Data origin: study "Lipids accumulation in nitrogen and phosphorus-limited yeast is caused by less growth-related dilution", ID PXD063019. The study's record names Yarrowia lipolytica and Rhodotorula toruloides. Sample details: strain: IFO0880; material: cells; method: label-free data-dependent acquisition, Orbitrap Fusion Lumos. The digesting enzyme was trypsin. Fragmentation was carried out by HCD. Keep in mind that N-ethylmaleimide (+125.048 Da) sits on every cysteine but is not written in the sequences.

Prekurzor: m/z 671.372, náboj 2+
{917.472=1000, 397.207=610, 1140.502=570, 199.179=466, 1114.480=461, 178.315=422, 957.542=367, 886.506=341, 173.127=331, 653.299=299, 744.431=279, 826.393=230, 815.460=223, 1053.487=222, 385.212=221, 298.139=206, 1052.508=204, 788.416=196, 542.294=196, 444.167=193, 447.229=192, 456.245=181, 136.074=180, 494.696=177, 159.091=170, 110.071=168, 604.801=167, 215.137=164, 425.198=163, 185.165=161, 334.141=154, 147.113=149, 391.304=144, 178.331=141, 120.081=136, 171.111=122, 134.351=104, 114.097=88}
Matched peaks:
mz,ion
147.113,y1 +K
744.431,y7
815.460,y8 +A
886.506,y9 +A
957.542,y10 +A
385.212,b4
456.245,b5 +A
What it could be:
* EAALAAAADLQAVK, high, 90%
Formula: C58H100N16O20
Cleavages seen: 5 of 13
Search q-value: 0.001
Neutral mass: 1340.729 Da
Stretches of unproven order: E1-L4, A8-V13